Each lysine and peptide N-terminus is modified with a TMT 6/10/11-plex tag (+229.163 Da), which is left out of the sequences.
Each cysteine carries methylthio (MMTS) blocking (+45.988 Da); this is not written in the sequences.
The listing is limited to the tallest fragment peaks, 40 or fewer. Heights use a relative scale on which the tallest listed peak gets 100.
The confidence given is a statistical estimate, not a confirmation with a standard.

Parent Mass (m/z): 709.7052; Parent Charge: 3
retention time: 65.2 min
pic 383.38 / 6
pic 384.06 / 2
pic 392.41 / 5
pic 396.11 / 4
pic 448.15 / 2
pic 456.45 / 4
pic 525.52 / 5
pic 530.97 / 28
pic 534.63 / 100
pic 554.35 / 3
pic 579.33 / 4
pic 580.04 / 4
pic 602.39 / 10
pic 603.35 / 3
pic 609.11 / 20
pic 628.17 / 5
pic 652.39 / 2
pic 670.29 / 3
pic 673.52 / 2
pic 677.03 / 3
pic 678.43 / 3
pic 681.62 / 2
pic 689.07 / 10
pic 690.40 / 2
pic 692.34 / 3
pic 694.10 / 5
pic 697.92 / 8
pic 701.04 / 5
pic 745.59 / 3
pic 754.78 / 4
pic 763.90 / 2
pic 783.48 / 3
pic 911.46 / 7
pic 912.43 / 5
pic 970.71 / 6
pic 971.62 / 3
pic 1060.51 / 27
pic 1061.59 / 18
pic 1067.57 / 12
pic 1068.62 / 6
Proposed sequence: AGGGPTLQCPPPSSPEK 90%
Modified residues: only the fixed ones
Chemical formula: C86[13C]8H153N21[15N]2O28S2
Theoretical neutral mass: 2126.0906 Da
Precursor error: +1.5 ppm
Bond coverage: 6 of 16
Organism: Homo sapiens
Observed mass: 2126.094 Da
Order taken from the database: A1-T6, P11-S14, P15-K17
Identified fragments:
pic 383.38 / 6 (n/a)
pic 384.06 / 2 (n/a)
pic 392.41 / 5 (n/a)
pic 396.11 / 4 (n/a)
pic 448.15 / 2 (n/a)
pic 456.45 / 4 (b8^2)
pic 525.52 / 5 (n/a)
pic 530.97 / 28 (b9^2)
pic 534.63 / 100 (y8^2)
pic 554.35 / 3 (n/a)
pic 579.33 / 4 (b10^2)
pic 580.04 / 4 (n/a)
pic 602.39 / 10 (y3)
pic 603.35 / 3 (y3+i)
pic 609.11 / 20 (y9^2)
pic 628.17 / 5 (n/a)
pic 652.39 / 2 (b6-H2O)
pic 670.29 / 3 (b6)
pic 673.52 / 2 (n/a)
pic 677.03 / 3 (n/a)
pic 678.43 / 3 (n/a)
pic 681.62 / 2 (n/a)
pic 689.07 / 10 (n/a)
pic 690.40 / 2 (n/a)
pic 692.34 / 3 (n/a)
pic 694.10 / 5 (n/a)
pic 697.92 / 8 (n/a)
pic 701.04 / 5 (n/a)
pic 745.59 / 3 (n/a)
pic 754.78 / 4 (n/a)
pic 763.90 / 2 (n/a)
pic 783.48 / 3 (b7)
pic 911.46 / 7 (b8)
pic 912.43 / 5 (b8+i)
pic 970.71 / 6 (n/a)
pic 971.62 / 3 (n/a)
pic 1060.51 / 27 (b9)
pic 1061.59 / 18 (b9+i)
pic 1067.57 / 12 (y8)
pic 1068.62 / 6 (y8+i)

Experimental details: The sample derives from Homo sapiens. Enzyme: trypsin. Acquired on Orbitrap Fusion Lumos with CID. The fragment scans are low resolution (about ±0.5 m/z).